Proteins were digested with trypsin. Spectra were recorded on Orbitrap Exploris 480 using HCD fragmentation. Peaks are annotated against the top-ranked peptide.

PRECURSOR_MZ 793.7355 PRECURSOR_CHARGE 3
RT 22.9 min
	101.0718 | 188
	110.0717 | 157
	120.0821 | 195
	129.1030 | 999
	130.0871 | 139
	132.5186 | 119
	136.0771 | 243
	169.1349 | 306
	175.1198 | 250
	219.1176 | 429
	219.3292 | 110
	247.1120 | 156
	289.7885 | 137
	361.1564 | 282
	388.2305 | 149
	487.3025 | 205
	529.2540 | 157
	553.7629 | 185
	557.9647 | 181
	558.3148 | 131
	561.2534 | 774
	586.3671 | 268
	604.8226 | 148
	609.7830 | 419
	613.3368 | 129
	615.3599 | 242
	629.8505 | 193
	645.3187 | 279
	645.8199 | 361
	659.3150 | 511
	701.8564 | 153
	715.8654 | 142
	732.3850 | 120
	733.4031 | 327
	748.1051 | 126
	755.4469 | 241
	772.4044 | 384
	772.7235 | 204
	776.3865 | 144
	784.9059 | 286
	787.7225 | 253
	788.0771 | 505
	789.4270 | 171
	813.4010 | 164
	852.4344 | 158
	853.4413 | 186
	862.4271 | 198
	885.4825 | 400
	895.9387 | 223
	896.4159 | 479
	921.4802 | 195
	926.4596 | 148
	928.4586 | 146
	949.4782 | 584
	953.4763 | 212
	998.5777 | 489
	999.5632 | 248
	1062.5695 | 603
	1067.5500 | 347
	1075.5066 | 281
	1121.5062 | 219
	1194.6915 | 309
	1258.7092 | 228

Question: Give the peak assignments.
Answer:
175.1198  y1 +R
388.2305  y4 +AAA
487.3025  y5 +V
586.3671  y6 +V
733.4031  y7 +M[Oxidation]
949.4782  y9 +SE
1062.5695  y10 +L
629.8505  y12 2+ +PV
852.4344  y16 2+
953.4763  y18 2+ +AM
247.1120  b2 +M[Oxidation]V
361.1564  b3 +N
1121.5062  b10
561.2534  b10 2+
609.7830  b11 2+ +P
659.3150  b12 2+ +V
715.8654  b13 2+ +L
885.4825  y9-CH4SO
1194.6915  y12-CH4SO
921.4802  y18-CH4SO 2+
219.1176  a2
772.4044  p-CH4SO 3+
787.7225  p-H2O 3+
110.0717  imm(H)

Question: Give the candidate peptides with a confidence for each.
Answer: M[Oxidation]VNIAMHGHNPVLSEM[Oxidation]VVAAAR
Match confidence: almost certain, 99%

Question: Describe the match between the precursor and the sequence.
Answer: Error in ppm: +8.0 (calculated m/z 793.7292).

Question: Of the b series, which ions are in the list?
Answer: b2, b3, b10, b11, b12 and b13.